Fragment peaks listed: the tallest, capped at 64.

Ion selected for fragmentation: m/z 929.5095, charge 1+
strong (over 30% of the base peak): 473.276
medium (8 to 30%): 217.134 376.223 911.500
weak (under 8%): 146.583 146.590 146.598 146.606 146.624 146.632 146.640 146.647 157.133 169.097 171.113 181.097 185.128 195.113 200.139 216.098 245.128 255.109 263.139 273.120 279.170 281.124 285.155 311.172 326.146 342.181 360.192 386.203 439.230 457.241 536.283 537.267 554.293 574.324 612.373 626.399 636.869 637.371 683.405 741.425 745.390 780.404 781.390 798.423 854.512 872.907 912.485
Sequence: ALGNTPPFL
Confidence in the match: 0.98
Close rivals: n/a
Mods: none
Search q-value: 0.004
Organism: Homo sapiens
Fragment ions: 279.170 = y2 +FL, 376.223 = y3 +P, 473.276 = y4 +P, 574.324 = y5 +T, 745.390 = y7 +GN, 185.128 = b2 +AL, 457.241 = b5 +GNT, 554.293 = b6 +P, 439.230 = b5-H2O, 536.283 = b6-H2O, 537.267 = b6-NH3, 780.404 = b8-H2O, 781.390 = b8-NH3, 157.133 = a2, 911.500 = p-H2O, 912.485 = p-NH3, 171.113 = internal-LG, 195.113 = internal-PP, 216.098 = internal-NT, 217.134 = internal-PF-CO, 245.128 = internal-PF, 255.109 = internal-GNT-H2O, 273.120 = internal-GNT, 285.155 = internal-LGN, 342.181 = internal-PPF, 386.203 = internal-LGNT

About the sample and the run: Sample origin: Homo sapiens. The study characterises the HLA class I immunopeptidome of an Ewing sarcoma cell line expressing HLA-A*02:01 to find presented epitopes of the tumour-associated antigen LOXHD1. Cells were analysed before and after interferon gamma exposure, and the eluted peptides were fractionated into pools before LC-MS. Recorded for this sample: run type: fraction series; strain: SK-N-MC expressing HLA-A*02:01; material: cells; health: Ewing sarcoma; treatment: untreated; extract: HLA class I peptides (bb7.2 immunoprecipitation); fraction: 7. The peptides were measured without protease digestion. For these measurements the instrument was Orbitrap Fusion.